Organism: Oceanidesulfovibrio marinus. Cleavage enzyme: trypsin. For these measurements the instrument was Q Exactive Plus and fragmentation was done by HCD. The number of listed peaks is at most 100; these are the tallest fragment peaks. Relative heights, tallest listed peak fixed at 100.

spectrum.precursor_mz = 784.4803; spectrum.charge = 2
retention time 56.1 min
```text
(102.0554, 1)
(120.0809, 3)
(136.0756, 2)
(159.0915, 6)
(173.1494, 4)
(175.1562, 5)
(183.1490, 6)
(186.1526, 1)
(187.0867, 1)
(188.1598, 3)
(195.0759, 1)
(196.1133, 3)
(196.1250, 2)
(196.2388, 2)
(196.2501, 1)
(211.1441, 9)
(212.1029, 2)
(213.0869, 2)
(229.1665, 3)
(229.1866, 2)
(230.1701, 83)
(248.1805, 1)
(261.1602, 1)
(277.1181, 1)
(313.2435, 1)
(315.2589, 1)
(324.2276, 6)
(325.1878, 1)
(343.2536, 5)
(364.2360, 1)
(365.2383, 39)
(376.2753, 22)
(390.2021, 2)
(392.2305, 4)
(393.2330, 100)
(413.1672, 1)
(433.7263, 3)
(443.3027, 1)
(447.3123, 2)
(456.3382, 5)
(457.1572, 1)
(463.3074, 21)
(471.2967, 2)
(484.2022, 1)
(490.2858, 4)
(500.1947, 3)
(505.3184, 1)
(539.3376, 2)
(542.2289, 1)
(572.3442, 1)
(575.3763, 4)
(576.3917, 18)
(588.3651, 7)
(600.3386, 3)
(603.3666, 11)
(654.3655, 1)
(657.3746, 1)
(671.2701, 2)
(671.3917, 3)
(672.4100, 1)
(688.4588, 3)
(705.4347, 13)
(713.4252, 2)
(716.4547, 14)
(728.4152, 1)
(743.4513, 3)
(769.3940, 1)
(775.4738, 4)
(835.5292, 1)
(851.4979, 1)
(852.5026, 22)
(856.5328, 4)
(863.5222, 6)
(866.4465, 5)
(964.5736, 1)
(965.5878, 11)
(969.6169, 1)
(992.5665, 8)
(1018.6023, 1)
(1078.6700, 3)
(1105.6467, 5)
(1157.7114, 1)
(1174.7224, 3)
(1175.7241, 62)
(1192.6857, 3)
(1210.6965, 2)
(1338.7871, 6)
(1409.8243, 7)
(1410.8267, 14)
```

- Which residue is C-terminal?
  Lysine, symbol K.

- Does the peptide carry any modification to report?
  Yes, as follows: a TMT 6/10/11-plex tag on the N-terminus and a TMT 6/10/11-plex tag on K9.

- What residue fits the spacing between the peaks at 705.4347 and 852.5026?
  The interval measures 147.0679 and matches phenylalanine (F), residue mass 147.0684.

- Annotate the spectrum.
  376.28 (y1 +K(+229.16)), 463.31 (y2 +S), 576.39 (y3 +L), 705.43 (y4 +E), 852.50 (y5 +F), 965.59 (y6 +L), 1078.67 (y7 +L), 1175.72 (y8 +P), 588.37 (y8 2+), 393.23 (b1 +(+229.16)-Y), 490.29 (b2 +P), 603.37 (b3 +L), 716.45 (b4 +L), 863.52 (b5 +F), 992.57 (b6 +E), 1105.65 (b7 +L), 1192.69 (b8 +S), 1157.71 (y8-H2O), 365.24 (a1), 575.38 (a3), 688.46 (a4), 835.53 (a5), 964.57 (a6), 775.47 (p-H2O 2+), 183.15 (internal PL-CO), 211.14 (internal PL), 261.16 (internal LF), 277.12 (internal FE), 324.23 (internal PLL), 390.20 (internal LFE), 471.30 (internal PLLF), 600.34 (internal PLLFE), 713.43 (internal PLLFEL), 102.06 (imm E), 120.08 (imm F), 136.08 (imm Y), 230.17 (tag ion)

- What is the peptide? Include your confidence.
  (+229.16)-YPLLFELSK(+229.16) (prob. 0.99)

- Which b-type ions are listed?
  b1, b2, b3, b4, b5, b6, b7 and b8.

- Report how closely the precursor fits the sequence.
  The calculated m/z comes out at 784.4786, for an error of +2.1 ppm.

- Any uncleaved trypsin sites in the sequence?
  Zero.